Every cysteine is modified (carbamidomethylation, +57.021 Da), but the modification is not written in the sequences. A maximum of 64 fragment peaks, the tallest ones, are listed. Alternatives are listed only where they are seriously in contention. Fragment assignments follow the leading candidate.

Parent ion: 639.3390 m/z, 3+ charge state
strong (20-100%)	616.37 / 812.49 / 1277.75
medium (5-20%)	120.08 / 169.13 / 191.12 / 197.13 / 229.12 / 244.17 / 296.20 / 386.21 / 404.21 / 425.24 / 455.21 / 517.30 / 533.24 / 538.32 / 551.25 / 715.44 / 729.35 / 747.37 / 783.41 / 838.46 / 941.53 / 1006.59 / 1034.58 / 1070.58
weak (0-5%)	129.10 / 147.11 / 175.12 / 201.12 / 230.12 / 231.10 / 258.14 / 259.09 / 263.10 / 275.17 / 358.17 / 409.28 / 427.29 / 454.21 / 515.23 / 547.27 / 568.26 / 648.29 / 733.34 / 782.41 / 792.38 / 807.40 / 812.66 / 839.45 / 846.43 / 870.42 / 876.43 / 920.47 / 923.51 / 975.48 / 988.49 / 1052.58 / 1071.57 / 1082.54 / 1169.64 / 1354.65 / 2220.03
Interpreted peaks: immonium F (120.08) | y1-H2O (129.10) | y1 (147.11) | internal-PV-CO (169.13) | internal-PV (197.13) | internal-VE-CO (201.12) | internal-VE (229.12) | internal-QT (230.12) | internal-EE-CO (231.10) | y2-NH3 (258.14) | internal-EE (259.09) | y2 (275.17) | internal-PVV (296.20) | y3-H2O (386.21) | y3 (404.21) | internal-PVVI (409.28) | internal-PVVE (425.24) | internal-VEEP (455.21) | y4 (517.30) | b5-H2O (533.24) | internal-PVVIE (538.32) | b5 (551.25) | y5 (616.37) | y6 (715.44) | b7-H2O (729.35) | b7 (747.37) | y7 (812.49) | b8 (846.43) | y8 (941.53) | b9 (975.48) | y9-H2O (1052.58) | y9 (1070.58) | y10 (1169.64)
Best match: FSQTSPVVEEPVVIEQK (prob. 99%)
Mass error: +0.7 ppm
Share of listed intensity explained: 71%
Cleavages seen: 11 of 16
Precursor neutral mass: 1914.995 Da

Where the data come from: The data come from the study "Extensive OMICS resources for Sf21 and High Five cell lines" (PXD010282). Organisms in this study: Spodoptera frugiperda and Trichoplusia ni. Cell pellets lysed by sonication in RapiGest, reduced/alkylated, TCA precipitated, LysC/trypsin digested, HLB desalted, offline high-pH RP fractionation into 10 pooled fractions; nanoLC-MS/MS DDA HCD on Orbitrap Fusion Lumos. Recorded for this sample: strain: High Five; material: cells; extract: tryptic peptides, high pH reversed-phase prefractionated; method: MaxQuant Andromeda peak list, HCD FTMS. Cleavage enzyme: trypsin. These are deconvoluted peaks, so an ion of higher charge, the precursor included, can appear at its 1+ m/z.